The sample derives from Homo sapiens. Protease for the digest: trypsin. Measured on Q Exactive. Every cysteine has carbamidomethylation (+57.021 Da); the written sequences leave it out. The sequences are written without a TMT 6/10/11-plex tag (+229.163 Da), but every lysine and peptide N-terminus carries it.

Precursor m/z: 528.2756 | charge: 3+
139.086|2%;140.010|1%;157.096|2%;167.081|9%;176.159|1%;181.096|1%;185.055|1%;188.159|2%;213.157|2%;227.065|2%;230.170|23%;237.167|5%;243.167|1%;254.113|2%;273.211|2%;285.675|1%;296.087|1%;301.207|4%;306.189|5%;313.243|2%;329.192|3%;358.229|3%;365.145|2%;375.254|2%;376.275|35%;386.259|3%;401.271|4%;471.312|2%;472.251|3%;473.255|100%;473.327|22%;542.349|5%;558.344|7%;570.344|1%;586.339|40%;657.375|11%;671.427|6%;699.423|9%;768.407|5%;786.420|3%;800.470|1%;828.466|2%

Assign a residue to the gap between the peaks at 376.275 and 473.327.
They sit 97.052 apart, and that matches proline (P) (residue mass 97.053).

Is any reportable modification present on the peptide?
Yes. Modification(s): phosphorylation on S8.

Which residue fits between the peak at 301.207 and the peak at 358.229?
The spacing of 57.022 matches glycine (G), whose residue mass is 57.021.

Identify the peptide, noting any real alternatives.
* AGDLLEDS(ph)PK (high)

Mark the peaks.
ion	m/z
y1	376.275
y2	473.327
y2^2+	237.167
b1	301.207
b2	358.229
b3	473.255
b4	586.339
b5	699.423
b6	828.466
y3-98	542.349
y4-98	657.375
y4-98^2+	329.192
y5-98	786.420
a1	273.211
a4	558.344
a5	671.427
a6	800.470
intact tag	230.170

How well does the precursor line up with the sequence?
The calculated value is m/z 528.2758, and the resulting error is -0.5 ppm.

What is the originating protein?
Hepatoma-derived growth factor (HDGF, P51858), residues 158 to 167.